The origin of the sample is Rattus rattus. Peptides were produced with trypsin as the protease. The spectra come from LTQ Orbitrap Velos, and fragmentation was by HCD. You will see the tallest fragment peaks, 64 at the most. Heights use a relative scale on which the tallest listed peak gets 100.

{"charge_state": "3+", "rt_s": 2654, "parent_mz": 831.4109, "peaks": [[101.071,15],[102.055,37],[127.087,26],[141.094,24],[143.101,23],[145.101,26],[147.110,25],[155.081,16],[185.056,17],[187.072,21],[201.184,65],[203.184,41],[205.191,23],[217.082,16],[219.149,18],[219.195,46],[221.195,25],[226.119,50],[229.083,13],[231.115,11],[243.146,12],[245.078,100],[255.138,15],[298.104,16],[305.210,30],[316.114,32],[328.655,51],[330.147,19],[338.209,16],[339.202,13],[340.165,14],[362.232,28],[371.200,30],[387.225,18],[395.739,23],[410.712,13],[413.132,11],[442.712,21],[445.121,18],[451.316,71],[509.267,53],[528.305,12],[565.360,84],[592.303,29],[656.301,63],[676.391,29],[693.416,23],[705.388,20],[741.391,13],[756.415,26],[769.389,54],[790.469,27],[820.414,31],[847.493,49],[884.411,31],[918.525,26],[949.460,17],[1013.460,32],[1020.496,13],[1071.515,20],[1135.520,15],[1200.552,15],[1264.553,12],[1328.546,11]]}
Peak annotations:
101.071: imm Q
102.055: imm E
226.119: internal-AGP
298.104: internal-DEA-H2O
305.210: cleaved tag
316.114: internal-DEA
340.165: internal-PQN
362.232: b1
387.225: y4-NH3²⁺
395.739: y4²⁺
451.316: y1
509.267: b2
565.360: y2
592.303: b3-CH4SO
656.301: b3
676.391: y3-NH3
693.416: y3
705.388: b4-CH4SO
741.391: a4
769.389: b4
790.469: y4
820.414: b5-CH4SO
847.493: y5
884.411: b5
918.525: y6
949.460: b6-CH4SO
1013.460: b6
1020.496: b7-CH4SO
1135.520: b8-CH4SO
1264.553: b9-CH4SO
1328.546: b9
Candidate: [+304.2054]-GM[+15.9949]M[+15.9949]IDEADEFVAGPQNK[+304.2054] [very strong, 99%]
Precursor mass error: -3.0 ppm | From protein: Integrator complex subunit 6 (Ints6, A0A8I6AP01) | Residues: 624-640 | Order not shown by the fragments: A7-E9, F10-V11